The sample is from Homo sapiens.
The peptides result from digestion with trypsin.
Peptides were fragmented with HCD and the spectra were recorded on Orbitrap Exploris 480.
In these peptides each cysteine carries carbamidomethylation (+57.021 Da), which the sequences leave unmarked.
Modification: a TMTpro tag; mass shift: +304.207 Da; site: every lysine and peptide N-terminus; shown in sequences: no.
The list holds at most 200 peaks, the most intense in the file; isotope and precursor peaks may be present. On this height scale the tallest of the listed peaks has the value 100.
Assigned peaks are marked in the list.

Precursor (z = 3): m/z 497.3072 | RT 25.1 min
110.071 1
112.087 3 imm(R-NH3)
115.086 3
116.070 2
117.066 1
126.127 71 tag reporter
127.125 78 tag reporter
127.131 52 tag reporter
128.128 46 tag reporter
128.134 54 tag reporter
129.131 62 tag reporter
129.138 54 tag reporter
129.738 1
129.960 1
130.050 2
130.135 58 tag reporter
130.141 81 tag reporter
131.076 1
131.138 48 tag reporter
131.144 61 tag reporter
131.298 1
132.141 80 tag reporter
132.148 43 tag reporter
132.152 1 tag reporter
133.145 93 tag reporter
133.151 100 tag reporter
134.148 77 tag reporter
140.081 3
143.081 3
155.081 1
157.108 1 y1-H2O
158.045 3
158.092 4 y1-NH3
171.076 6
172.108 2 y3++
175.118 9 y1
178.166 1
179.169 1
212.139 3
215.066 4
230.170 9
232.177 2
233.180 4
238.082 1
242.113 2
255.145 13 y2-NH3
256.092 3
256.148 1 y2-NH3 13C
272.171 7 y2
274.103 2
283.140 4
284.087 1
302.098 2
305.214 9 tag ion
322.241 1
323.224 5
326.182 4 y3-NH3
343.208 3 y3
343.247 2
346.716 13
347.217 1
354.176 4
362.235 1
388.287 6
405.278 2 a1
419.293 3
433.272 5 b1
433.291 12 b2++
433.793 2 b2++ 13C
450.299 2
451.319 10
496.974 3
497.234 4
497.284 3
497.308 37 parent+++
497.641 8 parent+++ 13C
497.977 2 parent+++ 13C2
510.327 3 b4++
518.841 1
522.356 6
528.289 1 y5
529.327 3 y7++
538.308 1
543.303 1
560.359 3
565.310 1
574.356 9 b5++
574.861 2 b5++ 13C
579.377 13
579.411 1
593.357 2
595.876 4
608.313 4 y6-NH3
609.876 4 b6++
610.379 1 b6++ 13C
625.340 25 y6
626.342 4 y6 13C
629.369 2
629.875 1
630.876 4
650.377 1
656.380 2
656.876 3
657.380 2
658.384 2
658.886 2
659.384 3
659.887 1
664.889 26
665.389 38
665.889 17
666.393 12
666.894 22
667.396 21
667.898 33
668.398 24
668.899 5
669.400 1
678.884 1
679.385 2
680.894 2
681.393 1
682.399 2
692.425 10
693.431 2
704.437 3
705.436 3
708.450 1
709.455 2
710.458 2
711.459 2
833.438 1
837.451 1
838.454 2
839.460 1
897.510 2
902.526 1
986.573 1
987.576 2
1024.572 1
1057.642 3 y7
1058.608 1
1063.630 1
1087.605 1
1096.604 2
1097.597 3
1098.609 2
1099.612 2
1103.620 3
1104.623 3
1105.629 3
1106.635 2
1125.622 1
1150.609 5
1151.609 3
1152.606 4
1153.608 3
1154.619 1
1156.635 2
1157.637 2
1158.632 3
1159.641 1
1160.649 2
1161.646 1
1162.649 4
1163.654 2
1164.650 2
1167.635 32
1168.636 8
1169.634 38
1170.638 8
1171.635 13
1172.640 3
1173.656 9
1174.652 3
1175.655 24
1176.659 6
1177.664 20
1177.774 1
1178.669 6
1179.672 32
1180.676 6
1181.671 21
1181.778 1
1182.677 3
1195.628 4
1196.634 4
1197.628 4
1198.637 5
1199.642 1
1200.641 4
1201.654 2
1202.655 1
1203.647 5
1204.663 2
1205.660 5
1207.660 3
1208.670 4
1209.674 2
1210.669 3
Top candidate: QKPGQAPR
Assignment confidence: near certain, 99%
Formula: C53[13C]14H114N16[15N]4O17
Monoisotopic mass: 1488.9022 Da
Precursor mass error: -1.6 ppm
Backbone bonds with an ion: 7 of 7
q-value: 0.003
Precursor neutral mass: 1488.900 Da
Cleavage: one end was not made by the enzyme
Residues the ladder does not order: none